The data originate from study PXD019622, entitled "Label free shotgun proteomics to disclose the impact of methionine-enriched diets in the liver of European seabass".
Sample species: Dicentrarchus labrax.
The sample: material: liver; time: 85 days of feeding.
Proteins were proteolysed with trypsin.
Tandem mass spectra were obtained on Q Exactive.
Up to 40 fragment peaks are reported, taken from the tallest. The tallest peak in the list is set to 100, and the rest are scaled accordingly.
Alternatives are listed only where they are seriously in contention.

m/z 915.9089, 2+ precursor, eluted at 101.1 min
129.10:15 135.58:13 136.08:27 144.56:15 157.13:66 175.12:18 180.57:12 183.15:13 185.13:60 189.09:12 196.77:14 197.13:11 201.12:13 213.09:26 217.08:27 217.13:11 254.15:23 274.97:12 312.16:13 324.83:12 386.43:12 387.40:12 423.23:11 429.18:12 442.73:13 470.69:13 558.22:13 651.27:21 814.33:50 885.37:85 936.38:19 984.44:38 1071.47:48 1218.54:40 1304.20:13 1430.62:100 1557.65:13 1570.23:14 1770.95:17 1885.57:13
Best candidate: AISEPDFSVAYANMC(cam)R (confidence 0.99)
Monoisotopic mass: 1829.8077 Da
Mass error: -2.4 ppm
Protein match: Eukaryotic translation initiation factor 4 gamma 1 (LOC127362551, A0A8C4GW41)
Protein's organism: Dicentrarchus labrax
Precursor neutral mass: 1829.803 Da
Residues the ladder does not order: A1-I2, S3-E4, P5-D6, A12-C15
Assigned peaks: 136.08 is imm(Y), 157.13 is a2, 175.12 is y1, 185.13 is b2, 189.09 is SE-CO internal, 201.12 is IS internal, 213.09 is PD internal, 217.08 is SE internal, 254.15 is b3-H2O, 651.27 is y5, 814.33 is y6, 885.37 is y7, 984.44 is y8, 1071.47 is y9, 1218.54 is y10, 1430.62 is y12